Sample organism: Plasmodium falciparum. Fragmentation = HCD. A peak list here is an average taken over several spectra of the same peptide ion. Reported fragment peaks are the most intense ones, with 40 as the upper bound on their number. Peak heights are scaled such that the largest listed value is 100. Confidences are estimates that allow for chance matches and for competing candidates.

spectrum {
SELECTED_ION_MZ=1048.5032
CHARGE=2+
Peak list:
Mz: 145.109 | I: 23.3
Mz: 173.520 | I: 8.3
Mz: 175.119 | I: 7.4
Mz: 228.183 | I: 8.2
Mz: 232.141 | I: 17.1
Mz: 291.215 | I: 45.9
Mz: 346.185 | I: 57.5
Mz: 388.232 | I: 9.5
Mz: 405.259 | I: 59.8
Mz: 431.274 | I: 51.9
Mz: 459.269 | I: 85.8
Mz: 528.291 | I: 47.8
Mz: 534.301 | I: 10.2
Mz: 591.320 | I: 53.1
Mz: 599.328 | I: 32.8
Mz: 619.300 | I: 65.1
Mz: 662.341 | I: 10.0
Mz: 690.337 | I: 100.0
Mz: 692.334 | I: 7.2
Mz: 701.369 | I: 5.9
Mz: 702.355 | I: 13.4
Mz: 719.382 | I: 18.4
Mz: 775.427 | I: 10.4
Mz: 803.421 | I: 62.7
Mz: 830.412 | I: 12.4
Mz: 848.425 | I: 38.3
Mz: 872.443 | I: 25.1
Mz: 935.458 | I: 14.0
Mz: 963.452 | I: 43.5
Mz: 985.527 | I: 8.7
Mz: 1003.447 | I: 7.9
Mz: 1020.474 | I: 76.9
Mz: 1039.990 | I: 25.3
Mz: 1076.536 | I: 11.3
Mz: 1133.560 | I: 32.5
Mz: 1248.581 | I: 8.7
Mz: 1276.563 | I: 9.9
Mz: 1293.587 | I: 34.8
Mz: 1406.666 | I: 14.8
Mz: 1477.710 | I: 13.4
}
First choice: (itraq4)-SNLC(cam)ALC(cam)IGDEQGENK(itraq4)
Probability: 99%
Not ruled out: -
Matched intensity: 88%
Residues whose order the peaks leave open: none
Annotation: y1 (291.215) | y2 (405.259) | y3 (534.301) | y4 (591.320) | y5 (719.382) | y6 (848.425) | y8 (1020.474) | y10 (1293.587) | y11 (1406.666) | y12 (1477.710) | b1 (232.141) | b2 (346.185) | b3 (459.269) | b4 (619.300) | b5 (690.337) | b6 (803.421) | b7 (963.452) | b8 (1076.536) | b9 (1133.560) | b10 (1248.581) | y2-NH3 (388.232) | y5-H2O (701.369) | y5-NH3 (702.355) | y6-H2O (830.412) | y8-NH3 (1003.447) | y10-NH3 (1276.563) | a3 (431.274) | a5 (662.341) | a6 (775.427) | a7 (935.458) | precursor-NH3++ (1039.990) | intact tag (145.109)